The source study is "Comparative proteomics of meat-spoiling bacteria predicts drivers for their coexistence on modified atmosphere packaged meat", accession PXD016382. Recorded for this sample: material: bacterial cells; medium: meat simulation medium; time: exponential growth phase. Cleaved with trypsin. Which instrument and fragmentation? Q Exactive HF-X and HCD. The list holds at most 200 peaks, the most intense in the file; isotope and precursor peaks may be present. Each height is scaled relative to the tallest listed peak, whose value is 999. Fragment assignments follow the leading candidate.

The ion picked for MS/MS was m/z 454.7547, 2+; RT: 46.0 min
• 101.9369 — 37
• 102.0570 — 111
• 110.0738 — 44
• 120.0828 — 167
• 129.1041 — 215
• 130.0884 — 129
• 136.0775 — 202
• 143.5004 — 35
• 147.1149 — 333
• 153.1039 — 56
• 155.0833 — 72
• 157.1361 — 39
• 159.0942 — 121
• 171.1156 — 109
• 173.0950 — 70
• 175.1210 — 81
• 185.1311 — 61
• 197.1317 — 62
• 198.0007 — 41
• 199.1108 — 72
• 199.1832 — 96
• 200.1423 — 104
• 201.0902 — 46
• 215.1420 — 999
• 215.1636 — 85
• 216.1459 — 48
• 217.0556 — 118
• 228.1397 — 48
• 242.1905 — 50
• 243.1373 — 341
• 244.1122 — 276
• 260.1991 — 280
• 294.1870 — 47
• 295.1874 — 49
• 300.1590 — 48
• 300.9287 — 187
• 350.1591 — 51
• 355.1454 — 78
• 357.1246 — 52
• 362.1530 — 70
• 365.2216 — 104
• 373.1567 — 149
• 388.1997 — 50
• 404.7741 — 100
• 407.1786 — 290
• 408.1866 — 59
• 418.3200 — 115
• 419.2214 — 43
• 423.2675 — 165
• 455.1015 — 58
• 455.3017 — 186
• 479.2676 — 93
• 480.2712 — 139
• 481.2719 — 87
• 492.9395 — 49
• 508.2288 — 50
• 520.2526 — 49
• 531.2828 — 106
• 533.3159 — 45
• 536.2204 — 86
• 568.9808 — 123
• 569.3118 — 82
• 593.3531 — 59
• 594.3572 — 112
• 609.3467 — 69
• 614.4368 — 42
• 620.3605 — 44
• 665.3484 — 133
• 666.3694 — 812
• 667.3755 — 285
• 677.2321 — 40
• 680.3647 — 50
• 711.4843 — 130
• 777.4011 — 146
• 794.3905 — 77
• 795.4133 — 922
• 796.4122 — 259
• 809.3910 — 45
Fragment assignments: 147.1149 -> y(1) +K, 260.1991 -> y(2) +L, 423.2675 -> y(3) +Y, 609.3467 -> y(4) +W, 666.3694 -> y(5) +G, 795.4133 -> y(6) +E, 243.1373 -> b(2) +IE, 300.1590 -> b(3) +G, 129.1041 -> y(1)-H2O, 130.0884 -> y(1)-NH3, 242.1905 -> y(2)-H2O, 777.4011 -> y(6)-H2O, 215.1420 -> a(2), 244.1122 -> int GW, 355.1454 -> int EGW-H2O, 373.1567 -> int EGW, 407.1786 -> int GWY, 536.2204 -> int EGWY, 102.0570 -> Imm-E, 136.0775 -> Imm-Y, 159.0942 -> Imm-W, 216.1459 -> a(2) M+1, 667.3755 -> y(5) M+1, 796.4122 -> y(6) M+1
First choice: IEGWYLK
Confidence: firm
Modifications: none; Theoretical neutral mass: 907.4804 Da; Matched intensity: 61%; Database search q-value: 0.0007; Residues the ladder does not order: none